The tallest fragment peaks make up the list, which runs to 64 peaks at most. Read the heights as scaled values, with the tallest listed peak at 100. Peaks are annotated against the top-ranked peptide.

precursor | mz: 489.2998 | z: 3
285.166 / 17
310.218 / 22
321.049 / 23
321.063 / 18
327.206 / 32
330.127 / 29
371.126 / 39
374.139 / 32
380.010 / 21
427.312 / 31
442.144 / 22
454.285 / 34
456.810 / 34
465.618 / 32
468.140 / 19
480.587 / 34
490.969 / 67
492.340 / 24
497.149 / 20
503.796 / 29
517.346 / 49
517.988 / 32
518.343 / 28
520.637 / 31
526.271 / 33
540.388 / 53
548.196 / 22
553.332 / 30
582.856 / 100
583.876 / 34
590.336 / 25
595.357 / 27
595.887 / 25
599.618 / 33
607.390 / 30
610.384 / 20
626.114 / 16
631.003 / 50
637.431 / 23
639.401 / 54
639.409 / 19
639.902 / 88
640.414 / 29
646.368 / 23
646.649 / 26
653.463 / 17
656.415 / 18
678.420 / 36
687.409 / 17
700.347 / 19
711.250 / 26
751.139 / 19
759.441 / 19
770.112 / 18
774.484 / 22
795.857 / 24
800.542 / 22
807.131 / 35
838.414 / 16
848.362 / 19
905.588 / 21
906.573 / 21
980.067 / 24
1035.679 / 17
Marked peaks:
* 905.59 = y8
* 517.35 = y9(2+) +K
* 582.86 = y10(2+) +M
* 639.40 = y11(2+) +I
* 607.39 = b11(2+)
* 774.48 = y7-H2O
Top hit: STIMKLGLKKLFS [highly likely]
Modified residues: none; Calculated mass: 1464.8738 Da; Cleavages seen: 5 of 12; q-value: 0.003

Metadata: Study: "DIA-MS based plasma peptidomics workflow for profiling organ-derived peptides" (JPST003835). organism=Mus musculus. Digestion: none; peptides measured without protease treatment. Acquisition was done on timsTOF HT.